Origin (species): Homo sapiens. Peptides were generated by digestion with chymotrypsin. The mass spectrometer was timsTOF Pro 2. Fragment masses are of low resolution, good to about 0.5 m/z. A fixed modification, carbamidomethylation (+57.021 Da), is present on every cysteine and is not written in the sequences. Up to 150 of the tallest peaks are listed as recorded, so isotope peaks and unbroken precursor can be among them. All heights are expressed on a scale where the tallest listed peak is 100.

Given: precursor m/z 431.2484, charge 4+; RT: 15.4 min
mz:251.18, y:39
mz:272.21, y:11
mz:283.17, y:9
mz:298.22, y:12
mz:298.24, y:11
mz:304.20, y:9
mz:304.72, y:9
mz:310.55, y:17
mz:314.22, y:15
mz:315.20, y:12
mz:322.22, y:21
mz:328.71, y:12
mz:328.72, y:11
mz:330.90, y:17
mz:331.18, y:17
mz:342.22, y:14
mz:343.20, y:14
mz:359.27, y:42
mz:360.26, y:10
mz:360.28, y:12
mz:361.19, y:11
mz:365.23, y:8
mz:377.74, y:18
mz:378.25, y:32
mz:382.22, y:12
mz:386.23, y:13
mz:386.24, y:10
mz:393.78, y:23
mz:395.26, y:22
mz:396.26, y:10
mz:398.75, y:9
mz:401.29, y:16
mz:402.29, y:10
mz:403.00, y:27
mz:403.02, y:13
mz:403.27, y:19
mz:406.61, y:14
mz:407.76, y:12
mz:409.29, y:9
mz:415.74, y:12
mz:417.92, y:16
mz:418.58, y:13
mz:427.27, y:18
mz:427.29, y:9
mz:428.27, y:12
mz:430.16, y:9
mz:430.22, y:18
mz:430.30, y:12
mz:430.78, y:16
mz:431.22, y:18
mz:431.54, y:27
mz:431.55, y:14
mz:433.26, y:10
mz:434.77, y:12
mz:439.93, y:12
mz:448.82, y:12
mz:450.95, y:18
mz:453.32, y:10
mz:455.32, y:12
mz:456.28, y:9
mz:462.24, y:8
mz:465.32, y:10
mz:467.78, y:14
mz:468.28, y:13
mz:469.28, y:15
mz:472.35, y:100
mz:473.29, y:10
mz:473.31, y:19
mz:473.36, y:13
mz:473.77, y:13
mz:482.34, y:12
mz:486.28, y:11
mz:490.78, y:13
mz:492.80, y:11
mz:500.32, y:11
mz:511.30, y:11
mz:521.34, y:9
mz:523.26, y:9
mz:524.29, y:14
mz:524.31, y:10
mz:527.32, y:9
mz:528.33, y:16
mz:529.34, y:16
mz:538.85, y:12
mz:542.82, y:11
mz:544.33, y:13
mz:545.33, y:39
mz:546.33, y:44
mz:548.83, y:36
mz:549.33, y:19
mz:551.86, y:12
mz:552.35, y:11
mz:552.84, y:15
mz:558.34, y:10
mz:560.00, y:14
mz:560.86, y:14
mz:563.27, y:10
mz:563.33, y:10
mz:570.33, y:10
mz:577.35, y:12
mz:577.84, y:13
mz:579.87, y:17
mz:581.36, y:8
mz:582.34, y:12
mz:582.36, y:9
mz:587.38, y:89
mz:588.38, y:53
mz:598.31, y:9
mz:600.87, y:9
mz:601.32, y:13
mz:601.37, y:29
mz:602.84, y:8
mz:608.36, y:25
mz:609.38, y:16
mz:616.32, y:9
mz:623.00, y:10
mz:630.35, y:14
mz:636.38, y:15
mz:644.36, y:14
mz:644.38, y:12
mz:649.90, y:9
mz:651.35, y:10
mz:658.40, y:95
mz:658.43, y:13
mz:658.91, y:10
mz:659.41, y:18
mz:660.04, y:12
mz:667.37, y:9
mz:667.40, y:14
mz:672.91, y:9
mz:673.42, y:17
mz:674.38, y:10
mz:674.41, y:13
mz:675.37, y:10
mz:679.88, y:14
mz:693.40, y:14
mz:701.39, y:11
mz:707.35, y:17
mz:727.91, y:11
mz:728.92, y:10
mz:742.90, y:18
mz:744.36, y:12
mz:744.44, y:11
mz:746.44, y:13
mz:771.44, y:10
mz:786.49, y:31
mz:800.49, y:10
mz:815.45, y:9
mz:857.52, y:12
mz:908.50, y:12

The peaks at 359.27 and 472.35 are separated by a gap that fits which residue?
It works out to 113.08, which fits leucine or isoleucine (L/I) (residue mass 113.08).

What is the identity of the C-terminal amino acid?
The residue is leucine or isoleucine (L/I).

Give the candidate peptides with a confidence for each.
HLAGKTEQAKADLARL
Match confidence: confident, 99%

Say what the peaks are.
ion	m/z
y4	472.35
y6	658.40
y5	587.38
y3	359.27
b2	251.18
y7	786.49
b6 or y11++	608.36
b3	322.22
y8	857.52
y4 iso1	473.29
y3 iso1	360.26

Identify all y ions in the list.
y3, y4, y5, y6, y7 and y8.

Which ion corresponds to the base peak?
The annotation at m/z 472.35 is y4, which stands for the last 4 residues (LARL), charge 1+.

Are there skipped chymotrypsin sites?
Cleavage did not occur after L2 and L13; the total is 2.

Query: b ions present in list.
b2 and b3.